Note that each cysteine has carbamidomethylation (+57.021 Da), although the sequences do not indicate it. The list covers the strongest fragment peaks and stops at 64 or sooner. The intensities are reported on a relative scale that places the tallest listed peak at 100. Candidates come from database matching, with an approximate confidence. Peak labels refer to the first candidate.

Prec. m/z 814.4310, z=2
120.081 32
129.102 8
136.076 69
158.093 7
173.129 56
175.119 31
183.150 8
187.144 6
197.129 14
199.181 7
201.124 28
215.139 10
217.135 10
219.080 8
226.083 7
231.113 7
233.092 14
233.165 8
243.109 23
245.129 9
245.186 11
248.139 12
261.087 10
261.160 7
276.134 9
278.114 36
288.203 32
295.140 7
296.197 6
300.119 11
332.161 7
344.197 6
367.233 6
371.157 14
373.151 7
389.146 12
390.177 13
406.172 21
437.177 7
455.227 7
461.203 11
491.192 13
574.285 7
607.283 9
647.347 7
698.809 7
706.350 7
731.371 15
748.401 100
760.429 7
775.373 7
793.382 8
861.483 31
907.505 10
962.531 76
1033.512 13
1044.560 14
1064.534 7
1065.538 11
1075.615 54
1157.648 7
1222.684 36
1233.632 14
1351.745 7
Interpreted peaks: 175.119 y1 +R | 288.203 y2 +I | 748.401 y6 | 861.483 y7 +L | 962.531 y8 +T | 1075.615 y9 +L | 1222.684 y10 +F | 278.114 b2 +YN | 406.172 b3 +Q | 158.093 y1-NH3 | 731.371 y6-NH3 | 261.087 b2-NH3 | 389.146 b3-NH3 | 187.144 int. LT-CO | 197.129 int. LT-H2O | 215.139 int. LT | 217.135 int. PF-CO | 233.165 int. FL-CO | 243.109 int. NQ | 245.129 int. PF | 248.139 int. QF-CO | 261.160 int. FL | 276.134 int. QF | 332.161 int. PFS | 390.177 int. NQF | 461.203 int. PFSE | 574.285 int. PFSEI | 120.081 imm(F) | 136.076 imm(Y)
Candidate peptides:
1. YNQFLTLPFSEIR: very strong
Chemical formula: C77H114N18O21; Calculated monoisotopic mass: 1626.8406 Da; Mass error: +4.2 ppm; Share of listed intensity explained: 66%; From protein: Bifunctional ligase/repressor BirA (birA, A0AAN1ZN12); Species: Staphylococcus aureus; Precursor neutral mass: 1626.847 Da

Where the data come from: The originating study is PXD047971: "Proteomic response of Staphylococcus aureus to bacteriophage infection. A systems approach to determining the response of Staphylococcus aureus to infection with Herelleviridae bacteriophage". The analysed material came from Staphylococcus aureus. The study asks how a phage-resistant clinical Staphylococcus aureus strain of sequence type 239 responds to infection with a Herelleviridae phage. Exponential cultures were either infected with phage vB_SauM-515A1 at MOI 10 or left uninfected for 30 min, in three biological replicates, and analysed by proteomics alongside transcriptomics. Cells were lysed with lysostaphin and deoxycholate, reduced with TCEP, alkylated with chloroacetamide, precipitated with chloroform-methanol, digested with trypsin and desalted on C18. Analysis was by nanoLC reversed-phase C18 on a Q Exactive HF-X with nano-ESI. Conditions of this sample: strain: SA191REV (sequence type 239); material: cells; medium: LB. Proteolytic enzyme: trypsin.